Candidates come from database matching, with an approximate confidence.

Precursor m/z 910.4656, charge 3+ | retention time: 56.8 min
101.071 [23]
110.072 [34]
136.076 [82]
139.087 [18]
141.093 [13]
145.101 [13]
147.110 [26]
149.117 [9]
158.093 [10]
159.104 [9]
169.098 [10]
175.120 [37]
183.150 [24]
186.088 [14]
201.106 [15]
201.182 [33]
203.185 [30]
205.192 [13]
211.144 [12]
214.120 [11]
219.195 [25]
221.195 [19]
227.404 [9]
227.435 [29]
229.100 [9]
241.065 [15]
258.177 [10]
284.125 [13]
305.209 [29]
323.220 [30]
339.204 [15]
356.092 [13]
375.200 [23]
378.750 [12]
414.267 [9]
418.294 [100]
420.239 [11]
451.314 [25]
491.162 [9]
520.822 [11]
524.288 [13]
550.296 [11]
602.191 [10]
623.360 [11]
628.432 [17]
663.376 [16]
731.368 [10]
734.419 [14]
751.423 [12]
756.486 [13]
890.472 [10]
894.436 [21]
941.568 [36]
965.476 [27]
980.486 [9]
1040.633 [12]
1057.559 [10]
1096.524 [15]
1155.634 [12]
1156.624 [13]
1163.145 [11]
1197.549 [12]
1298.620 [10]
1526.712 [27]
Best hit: (itraq8)-LPLQANVYPMTTMAYIQDAER, near certain
Elemental formula: C114[13C]7H193N30[15N]O36S2 | Precursor mass error: -4.4 ppm | Intensity explained: 41% | Backbone bonds with an ion: 14 of 20 | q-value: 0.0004
Annotation:
- y1 +R, 175.120
- y3 +AE, 375.200
- y6 +IQD, 731.368
- y7 +Y, 894.436
- y8 +A, 965.476
- y9 +M, 1096.524
- y10 +T, 1197.549
- y11 +T, 1298.620
- y13 +PM, 1526.712
- b1 +(itraq8)-L, 418.294
- b3 +PL, 628.432
- b4 +Q, 756.486
- b6 +AN, 941.568
- b7 +V, 1040.633
- y1-17, 158.093
- internal PLQ, 339.204
- Imm-Q, 101.071
- Imm-Y, 136.076

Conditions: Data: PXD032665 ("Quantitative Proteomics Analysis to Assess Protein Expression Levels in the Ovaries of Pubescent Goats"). Sample: Capra hircus. Recorded for this sample: strain: Anhui white goat; material: ovary; itraq mix: prepubertal and pubertal ovaries. Protein digestion was performed with trypsin. Run on Q Exactive HF.